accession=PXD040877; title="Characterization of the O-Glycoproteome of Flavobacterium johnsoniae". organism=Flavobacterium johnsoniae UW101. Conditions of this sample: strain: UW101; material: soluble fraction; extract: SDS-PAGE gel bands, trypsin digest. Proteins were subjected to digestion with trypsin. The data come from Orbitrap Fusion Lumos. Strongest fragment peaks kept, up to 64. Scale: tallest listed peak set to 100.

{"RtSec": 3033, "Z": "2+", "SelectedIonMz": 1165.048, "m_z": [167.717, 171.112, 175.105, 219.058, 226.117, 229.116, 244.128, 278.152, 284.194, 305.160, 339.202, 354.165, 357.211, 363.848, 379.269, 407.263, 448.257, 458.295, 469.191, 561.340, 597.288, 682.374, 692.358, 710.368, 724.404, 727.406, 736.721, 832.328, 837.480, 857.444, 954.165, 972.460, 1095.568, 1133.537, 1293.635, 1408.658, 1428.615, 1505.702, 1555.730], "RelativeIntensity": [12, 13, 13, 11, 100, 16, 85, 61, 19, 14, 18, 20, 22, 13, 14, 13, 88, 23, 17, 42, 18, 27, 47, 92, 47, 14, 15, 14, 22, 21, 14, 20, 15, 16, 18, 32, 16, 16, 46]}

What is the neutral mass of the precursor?
2328.081 Da, i.e. (m/z − 1.00728) × 2.

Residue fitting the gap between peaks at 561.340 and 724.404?
Taking the difference yields 163.064, in agreement with tyrosine (Y), residue mass 163.063.

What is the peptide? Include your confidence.
[-17.0265]-QEIDKIFDM[+15.9949]DEELYLGLMK (prob. 99%)

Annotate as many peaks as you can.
{"710.368": "b6", "448.257": "y4", "244.128": "DK internal", "278.152": "y2", "724.404": "y6", "692.358": "b6-H2O", "1555.730": "y13-CH4SO", "561.340": "y5", "1408.658": "y12-CH4SO", "682.374": "a6", "837.480": "y7", "357.211": "IDK internal", "857.444": "b7", "972.460": "b8", "354.165": "b3", "284.194": "LGL internal", "597.288": "b5", "1293.635": "y11-CH4SO", "469.191": "b4", "229.116": "ID internal", "1428.615": "b12-CH4SO", "1095.568": "y9", "171.112": "LG internal"}

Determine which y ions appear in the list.
y2, y4, y5, y6, y7 and y9.

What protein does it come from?
Histidine triad (HIT) protein (Fjoh_1591, A5FJJ9), residues 44 to 62.

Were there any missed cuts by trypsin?
1: after K5.